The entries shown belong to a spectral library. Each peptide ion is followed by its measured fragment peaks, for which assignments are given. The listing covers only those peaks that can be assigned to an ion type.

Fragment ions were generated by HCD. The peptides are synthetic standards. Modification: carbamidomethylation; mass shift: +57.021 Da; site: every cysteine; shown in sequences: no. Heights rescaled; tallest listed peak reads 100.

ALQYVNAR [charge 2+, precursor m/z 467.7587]
(101.071, 9) [imm(Q)]
(136.076, 2) [imm(Y)]
(157.134, 63) [a2]
(175.119, 12) [y1]
(185.129, 31) [b2]
(230.137, 4) [y4^2]
(242.150, 7) [LQ internal]
(246.156, 6) [y2]
(264.133, 3) [QY-CO internal]
(285.192, 2) [a3]
(292.128, 2) [QY internal]
(313.187, 15) [b3]
(343.172, 4) [y3-NH3]
(360.199, 27) [y3]
(375.698, 8) [y6^2]
(423.726, 2) [y7-NH3^2]
(432.239, 3) [y7^2]
(442.242, 3) [y4-NH3]
(459.269, 36) [y4]
(476.249, 2) [b4]
(622.331, 100) [y5]
(750.389, 91) [y6]
P(correct): 0.99